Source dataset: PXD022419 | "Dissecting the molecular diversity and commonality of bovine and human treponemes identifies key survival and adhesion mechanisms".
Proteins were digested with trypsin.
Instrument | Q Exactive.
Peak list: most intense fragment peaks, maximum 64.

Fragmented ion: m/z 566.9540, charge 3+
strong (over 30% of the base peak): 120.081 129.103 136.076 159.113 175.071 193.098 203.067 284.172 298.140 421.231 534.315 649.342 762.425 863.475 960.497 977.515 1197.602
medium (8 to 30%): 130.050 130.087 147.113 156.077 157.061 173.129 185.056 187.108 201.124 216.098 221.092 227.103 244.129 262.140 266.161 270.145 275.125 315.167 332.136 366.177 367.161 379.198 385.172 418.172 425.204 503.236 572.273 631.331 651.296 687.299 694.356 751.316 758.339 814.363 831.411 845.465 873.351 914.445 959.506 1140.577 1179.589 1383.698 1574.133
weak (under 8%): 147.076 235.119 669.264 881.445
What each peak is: 147.113 -> y1; 284.172 -> y2; 421.231 -> y3; 534.315 -> y4; 649.342 -> y5; 762.425 -> y6; 863.475 -> y7; 977.515 -> y8; 1140.577 -> y9; 1197.602 -> y10; 1383.698 -> y12; 203.067 -> b2; 129.103 -> y1-H2O; 130.087 -> y1-NH3; 266.161 -> y2-H2O; 631.331 -> y5-H2O; 845.465 -> y7-H2O; 959.506 -> y8-H2O; 960.497 -> y8-NH3; 1179.589 -> y10-H2O; 185.056 -> b2-H2O; 298.140 -> b3-H2O; 385.172 -> b4-H2O; 175.071 -> a2; 159.113 -> internal SV-CO; 173.129 -> internal SL-CO; 187.108 -> internal SV; 193.098 -> internal GY-CO; 201.124 -> internal SL; 216.098 -> internal NT; 221.092 -> internal GY; 244.129 -> internal SVG; 275.125 -> internal HH; 366.177 -> internal DLH; 503.236 -> internal DLHH; 136.076 -> Y immonium
Peptide matches: {"DSLSVGYNTIDLHHK": "99%"}
PTMs: none | Elemental formula: C74H115N21O25 | Intensity explained: 77% | Bond coverage: 12 of 14 | From protein: Bacteriohemerythrin (FUT82_15300, A0A0B7GXH7) | Measured neutral mass: 1697.840 Da | Order not shown by the fragments: D1-S2, S4-V5